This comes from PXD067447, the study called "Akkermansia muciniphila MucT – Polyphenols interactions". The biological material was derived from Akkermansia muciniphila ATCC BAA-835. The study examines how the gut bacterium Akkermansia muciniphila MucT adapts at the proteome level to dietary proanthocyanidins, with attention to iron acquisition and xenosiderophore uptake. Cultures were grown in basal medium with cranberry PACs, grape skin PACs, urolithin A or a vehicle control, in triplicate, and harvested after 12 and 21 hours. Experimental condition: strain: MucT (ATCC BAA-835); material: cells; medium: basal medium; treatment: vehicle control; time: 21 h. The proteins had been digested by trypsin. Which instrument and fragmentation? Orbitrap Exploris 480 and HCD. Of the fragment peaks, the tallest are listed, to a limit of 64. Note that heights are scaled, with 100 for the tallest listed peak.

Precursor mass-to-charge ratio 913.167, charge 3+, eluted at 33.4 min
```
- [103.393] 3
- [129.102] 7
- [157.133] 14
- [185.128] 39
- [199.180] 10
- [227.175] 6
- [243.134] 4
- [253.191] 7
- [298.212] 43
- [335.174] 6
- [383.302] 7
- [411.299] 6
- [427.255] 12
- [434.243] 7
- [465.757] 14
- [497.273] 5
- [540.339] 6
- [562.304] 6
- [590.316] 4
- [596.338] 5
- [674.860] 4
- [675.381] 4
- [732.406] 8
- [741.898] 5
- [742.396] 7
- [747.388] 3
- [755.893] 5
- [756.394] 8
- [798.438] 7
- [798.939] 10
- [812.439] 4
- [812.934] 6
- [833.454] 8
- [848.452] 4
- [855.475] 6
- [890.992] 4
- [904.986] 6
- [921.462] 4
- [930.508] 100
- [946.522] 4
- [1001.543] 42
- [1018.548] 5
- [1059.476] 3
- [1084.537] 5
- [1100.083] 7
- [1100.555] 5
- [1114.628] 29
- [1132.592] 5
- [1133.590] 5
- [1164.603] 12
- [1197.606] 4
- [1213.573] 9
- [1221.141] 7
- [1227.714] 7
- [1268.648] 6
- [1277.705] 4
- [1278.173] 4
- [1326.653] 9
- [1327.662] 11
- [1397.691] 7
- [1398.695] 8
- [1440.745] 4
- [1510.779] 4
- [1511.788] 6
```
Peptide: IALIEYKDGEKSYILAPTGLQVGMK
Match confidence: almost certain
Mods: none
Formula: C125H205N29O37S
Monoisotopic mass: 2736.4772 Da
Intensity explained: 70%
Bonds covered: 16 of 24
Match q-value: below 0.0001
From protein: Large ribosomal subunit protein uL2 (rplB, B2UMT7)
Residues: 91-115
Order taken from the database: I1-A2, Y6-D8, G9-E10, K11-Y13, G23-K25
Fragment ions:
```
- [103.393] 3 (unassigned)
- [129.102] 7 (y1-H2O)
- [157.133] 14 (a2)
- [185.128] 39 (b2)
- [199.180] 10 (int(LI-CO))
- [227.175] 6 (int(LI))
- [243.134] 4 (int(IE))
- [253.191] 7 (unassigned)
- [298.212] 43 (b3)
- [335.174] 6 (y3)
- [383.302] 7 (a4)
- [411.299] 6 (b4)
- [427.255] 12 (int(ALIE))
- [434.243] 7 (y4)
- [465.757] 14 (y9 2+)
- [497.273] 5 (int(PTGLQ))
- [540.339] 6 (b5)
- [562.304] 6 (y5)
- [590.316] 4 (unassigned)
- [596.338] 5 (int(PTGLQV))
- [674.860] 4 (unassigned)
- [675.381] 4 (y6)
- [732.406] 8 (y7)
- [741.898] 5 (unassigned)
- [742.396] 7 (unassigned)
- [747.388] 3 (unassigned)
- [755.893] 5 (b13 2+)
- [756.394] 8 (b13 2+ isotope)
- [798.438] 7 (unassigned)
- [798.939] 10 (unassigned)
- [812.439] 4 (b14 2+)
- [812.934] 6 (b14 2+ isotope)
- [833.454] 8 (y8)
- [848.452] 4 (unassigned)
- [855.475] 6 (unassigned)
- [890.992] 4 (unassigned)
- [904.986] 6 (unassigned)
- [921.462] 4 (unassigned)
- [930.508] 100 (y9)
- [946.522] 4 (b8)
- [1001.543] 42 (y10)
- [1018.548] 5 (unassigned)
- [1059.476] 3 (unassigned)
- [1084.537] 5 (unassigned)
- [1100.083] 7 (unassigned)
- [1100.555] 5 (unassigned)
- [1114.628] 29 (y11)
- [1132.592] 5 (b10)
- [1133.590] 5 (b10 isotope)
- [1164.603] 12 (unassigned)
- [1197.606] 4 (unassigned)
- [1213.573] 9 (unassigned)
- [1221.141] 7 (unassigned)
- [1227.714] 7 (y12)
- [1268.648] 6 (unassigned)
- [1277.705] 4 (unassigned)
- [1278.173] 4 (unassigned)
- [1326.653] 9 (unassigned)
- [1327.662] 11 (unassigned)
- [1397.691] 7 (unassigned)
- [1398.695] 8 (unassigned)
- [1440.745] 4 (unassigned)
- [1510.779] 4 (b13)
- [1511.788] 6 (b13 isotope)
```